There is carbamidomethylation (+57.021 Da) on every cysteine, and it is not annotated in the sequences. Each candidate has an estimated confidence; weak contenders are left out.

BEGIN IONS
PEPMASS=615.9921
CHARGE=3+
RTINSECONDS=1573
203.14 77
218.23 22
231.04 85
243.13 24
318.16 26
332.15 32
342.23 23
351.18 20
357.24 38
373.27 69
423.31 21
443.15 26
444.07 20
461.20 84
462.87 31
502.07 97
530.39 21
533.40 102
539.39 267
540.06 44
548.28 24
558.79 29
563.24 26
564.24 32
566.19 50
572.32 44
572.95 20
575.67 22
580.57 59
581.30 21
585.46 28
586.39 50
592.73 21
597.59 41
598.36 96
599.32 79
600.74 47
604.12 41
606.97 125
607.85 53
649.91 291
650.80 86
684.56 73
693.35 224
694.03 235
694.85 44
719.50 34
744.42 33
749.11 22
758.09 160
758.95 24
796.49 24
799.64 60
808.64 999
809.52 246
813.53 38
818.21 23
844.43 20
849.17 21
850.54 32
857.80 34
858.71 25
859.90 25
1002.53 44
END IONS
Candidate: MVTESPAKPSVEEASRK
Chance of being right: 0.99
Modified residues: none
Molecular formula: C77H132N22O28S
Theoretical neutral mass: 1844.9302 Da
Precursor mass error: +13.1 ppm
Matched peaks:
a2 203.14
b2 231.04
b3 332.15
y4 or b4 461.20
y9²⁺ 502.07
y15-H2O³⁺ 533.40
y15³⁺ 539.39
b5 548.28
b11²⁺ 564.24
y12²⁺ 649.91
y13²⁺ or b13²⁺ 693.35
y14²⁺ 758.09
y15²⁺ 808.64
b8 844.43
b16²⁺ 850.54
y9 1002.53

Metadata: Recorded for this sample: organism: Azotobacter chroococcum; strain: NCIMB 8003; material: cells. The protein sample was treated with trypsin for digestion. Note that the data were acquired on Orbitrap Fusion with CID fragmentation. Expect fragment mass errors of up to 0.5 m/z.